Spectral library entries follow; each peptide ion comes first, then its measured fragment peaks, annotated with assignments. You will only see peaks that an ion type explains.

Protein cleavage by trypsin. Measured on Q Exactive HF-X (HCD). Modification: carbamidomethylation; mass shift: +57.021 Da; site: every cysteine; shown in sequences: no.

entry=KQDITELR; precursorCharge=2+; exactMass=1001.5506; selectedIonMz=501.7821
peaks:
874.463,559 [y7]  746.390,102 [y6]  631.382,154 [y5]  518.284,89 [y4]  493.272,313 [parent-NH3 2+]
372.183,75 [b3]  288.203,144 [y2]  240.134,67 [b2-NH3]  175.119,678 [y1]  112.087,84 [imm. R-NH3]
102.055,115 [imm. E]  101.107,95 [a1]  101.071,121 [imm. Q]  86.097,608 [imm. L/I]  84.081,999 [imm. K-NH3]
84.044,71 [imm. E-H2O]
Certainty: confident, 99%

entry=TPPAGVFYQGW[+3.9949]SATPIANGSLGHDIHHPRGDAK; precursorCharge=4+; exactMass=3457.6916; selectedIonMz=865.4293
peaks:
1467.703,54 [b14]  1249.623,66 [y24 2+]  1208.567,57 [b11]  1126.073,149 [y22 2+]  1117.566,60 [y22-NH3 2+]
1082.549,165 [y21 2+]  1073.554,50 [y21-H2O 2+]  1047.036,184 [y20 2+]  1030.555,81 [y9]  1018.497,84 [b10]
996.512,999 [y19 2+]  988.002,138 [y19-NH3 2+]  987.508,70 [y19-H2O 2+]  947.986,84 [y18 2+]  917.466,81 [y8]
891.442,282 [y17 2+]  856.429,215 [y16 2+ isotope]  855.923,142 [y16 2+]  833.419,152 [b8]  798.904,70 [y15 2+]
780.417,92 [y7]  698.361,54 [y20 3+]  670.354,189 [b7]  664.676,189 [y19 3+]  643.353,177 [y6]
523.287,139 [b6]  248.102,50 [internal GW[+3.9949]]
Certainty: fairly confident, 90%